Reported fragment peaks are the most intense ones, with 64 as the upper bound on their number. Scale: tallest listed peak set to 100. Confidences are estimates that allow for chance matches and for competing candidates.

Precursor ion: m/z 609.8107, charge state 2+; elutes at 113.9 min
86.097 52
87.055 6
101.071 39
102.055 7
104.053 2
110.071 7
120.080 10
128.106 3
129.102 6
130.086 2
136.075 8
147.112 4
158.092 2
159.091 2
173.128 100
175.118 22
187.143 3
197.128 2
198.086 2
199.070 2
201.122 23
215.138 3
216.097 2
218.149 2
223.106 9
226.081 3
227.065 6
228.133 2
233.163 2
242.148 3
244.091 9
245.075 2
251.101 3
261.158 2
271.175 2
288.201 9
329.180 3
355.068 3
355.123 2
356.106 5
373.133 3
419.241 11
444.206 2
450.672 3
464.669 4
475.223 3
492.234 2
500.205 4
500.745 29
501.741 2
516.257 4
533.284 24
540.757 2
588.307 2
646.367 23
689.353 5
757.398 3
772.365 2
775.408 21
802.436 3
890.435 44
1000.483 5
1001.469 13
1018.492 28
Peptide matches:
#1 SLQDELNMLR (high)
Molecular formula: C50H87N15O18S | Calculated monoisotopic mass: 1217.6074 Da | Precursor error: -0.5 ppm | Backbone bonds with an ion: 8 of 9 | Order not fixed by the main ion series: S1-L2
What each peak is:
86.097 52 imm. L/I
87.055 6 imm. N
101.071 39 imm. Q
102.055 7 imm. E
104.053 2 imm. M
110.071 7 none
120.080 10 none
128.106 3 none
129.102 6 none
130.086 2 none
136.075 8 none
147.112 4 none
158.092 2 y(1)-17
159.091 2 none
173.128 100 a(2)
175.118 22 y(1)
187.143 3 none
197.128 2 none
198.086 2 none
199.070 2 none
201.122 23 b(2)
215.138 3 none
216.097 2 int. QD-28
218.149 2 none
223.106 9 none
226.081 3 none
227.065 6 int. DE-18
228.133 2 int. LN
233.163 2 none
242.148 3 int. LQ
244.091 9 int. QD
245.075 2 int. DE
251.101 3 none
261.158 2 none
271.175 2 y(2)-17
288.201 9 y(2)
329.180 3 b(3)
355.068 3 none
355.123 2 int. QDE-18
356.106 5 none
373.133 3 int. QDE
419.241 11 y(3)
444.206 2 b(4)
450.672 3 none
464.669 4 none
475.223 3 none
492.234 2 none
500.205 4 none
500.745 29 y(8)-18^2+
501.741 2 none
516.257 4 y(4)-17
533.284 24 y(4)
540.757 2 none
588.307 2 none
646.367 23 y(5)
689.353 5 none
757.398 3 y(6)-18
772.365 2 none
775.408 21 y(6)
802.436 3 none
890.435 44 y(7)
1000.483 5 y(8)-18
1001.469 13 y(8)-17
1018.492 28 y(8)

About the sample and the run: Sample origin: Sparus aurata. Sample conditions: material: skin mucus; treatment: hypoxia. Digest: trypsin. Which instrument? Q Exactive.